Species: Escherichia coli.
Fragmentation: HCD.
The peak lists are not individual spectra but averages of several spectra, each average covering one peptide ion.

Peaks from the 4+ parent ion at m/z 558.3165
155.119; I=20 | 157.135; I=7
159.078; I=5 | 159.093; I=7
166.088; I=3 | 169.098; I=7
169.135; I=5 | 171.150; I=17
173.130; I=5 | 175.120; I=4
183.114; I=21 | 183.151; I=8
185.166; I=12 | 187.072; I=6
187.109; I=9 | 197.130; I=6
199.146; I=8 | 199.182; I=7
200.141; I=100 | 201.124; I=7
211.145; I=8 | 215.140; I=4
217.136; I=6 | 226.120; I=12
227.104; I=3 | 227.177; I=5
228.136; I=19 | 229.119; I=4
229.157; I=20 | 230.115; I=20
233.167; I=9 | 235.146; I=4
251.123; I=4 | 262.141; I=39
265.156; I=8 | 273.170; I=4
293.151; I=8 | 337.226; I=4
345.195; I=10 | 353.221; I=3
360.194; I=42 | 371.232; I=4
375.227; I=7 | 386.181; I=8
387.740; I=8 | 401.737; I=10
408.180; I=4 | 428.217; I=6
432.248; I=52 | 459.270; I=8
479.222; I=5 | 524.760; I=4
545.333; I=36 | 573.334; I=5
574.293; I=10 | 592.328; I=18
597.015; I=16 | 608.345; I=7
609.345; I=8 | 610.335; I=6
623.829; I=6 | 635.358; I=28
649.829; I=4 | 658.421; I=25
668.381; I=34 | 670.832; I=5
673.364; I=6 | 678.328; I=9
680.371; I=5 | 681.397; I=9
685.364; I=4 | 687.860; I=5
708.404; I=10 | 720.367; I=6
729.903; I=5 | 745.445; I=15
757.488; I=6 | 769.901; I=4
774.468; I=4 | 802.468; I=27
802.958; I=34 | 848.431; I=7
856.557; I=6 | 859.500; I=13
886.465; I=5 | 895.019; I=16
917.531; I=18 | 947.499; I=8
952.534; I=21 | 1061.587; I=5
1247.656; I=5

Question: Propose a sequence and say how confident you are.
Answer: {"NIVDAIDKSRFDVVLLGIDK": "firm"}

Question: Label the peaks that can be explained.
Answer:
a2: 200.141
y4: 432.248
y2: 262.141
y5: 545.333
y14²⁺: 802.958
y18³⁺: 668.381
y17³⁺: 635.358
y6: 658.421
y17²⁺: 952.534
b2: 228.136
internal VV-CO: 171.150
y16³⁺: 597.015
y16²⁺: 895.019
y13²⁺: 745.445
y15²⁺: 859.500
y12²⁺: 681.397
internal VV: 199.146
b6-H2O: 608.345
internal ID-CO: 201.124
internal LL-CO: 199.182
y3: 375.227
y8: 856.557
internal DA: 187.072
y7: 757.488
y15³⁺: 573.334
internal LL: 227.177
b12²⁺: 687.860
internal DA-CO: 159.078
internal ID: 229.119
y5²⁺: 273.170

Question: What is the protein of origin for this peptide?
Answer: D-alanine--D-alanine ligase A (ddlA, P0A6J8), residues 26 to 45.

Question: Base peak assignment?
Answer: The signal at m/z 200.141 corresponds to a2, namely the first 2 residues (NI), charge 1+, minus CO.